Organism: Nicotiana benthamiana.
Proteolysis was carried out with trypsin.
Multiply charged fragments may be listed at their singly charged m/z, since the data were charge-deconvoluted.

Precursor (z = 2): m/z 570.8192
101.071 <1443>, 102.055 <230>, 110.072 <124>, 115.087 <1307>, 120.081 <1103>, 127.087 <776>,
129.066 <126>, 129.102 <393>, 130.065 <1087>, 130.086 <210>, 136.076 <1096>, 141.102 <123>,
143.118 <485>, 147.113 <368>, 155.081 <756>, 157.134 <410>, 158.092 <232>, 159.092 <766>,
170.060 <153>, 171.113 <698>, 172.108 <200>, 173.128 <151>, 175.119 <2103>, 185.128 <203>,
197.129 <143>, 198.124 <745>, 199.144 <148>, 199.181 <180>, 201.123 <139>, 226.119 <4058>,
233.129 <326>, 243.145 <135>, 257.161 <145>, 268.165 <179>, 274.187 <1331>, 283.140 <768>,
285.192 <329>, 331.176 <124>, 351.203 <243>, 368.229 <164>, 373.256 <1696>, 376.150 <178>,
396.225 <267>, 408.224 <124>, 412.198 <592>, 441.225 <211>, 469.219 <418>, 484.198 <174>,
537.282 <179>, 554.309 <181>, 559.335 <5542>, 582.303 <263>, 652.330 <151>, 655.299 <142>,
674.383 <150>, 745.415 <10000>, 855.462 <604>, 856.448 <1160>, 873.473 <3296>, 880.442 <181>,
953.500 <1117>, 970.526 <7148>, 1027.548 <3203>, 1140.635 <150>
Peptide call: LGPQWWVVR, high, 99%
Mods: none
Elemental formula: C56H81N15O11
Calculated mass: 1139.6240 Da
Precursor mass error: -0.1 ppm
Share of listed intensity explained: 82%
Bond coverage: 8 of 8
Stretches of unproven order: none
Assigned peaks:
101.071	imm(Q)
127.087	int. GP-CO
143.118	a2
155.081	int. GP
158.092	y1-NH3
159.092	imm(W)
171.113	b2
175.119	y1
198.124	int. PQ-CO
199.144	int. VV
226.119	int. PQ
257.161	y2-NH3
268.165	b3
274.187	y2
283.140	int. GPQ
368.229	a4
373.256	y3
396.225	b4
412.198	int. PQW
469.219	int. GPQW
554.309	a5
559.335	y4
582.303	b5
745.415	y5
856.448	y6-NH3
873.473	y6
953.500	y7-NH3
970.526	y7
1027.548	y8
1140.635	precursor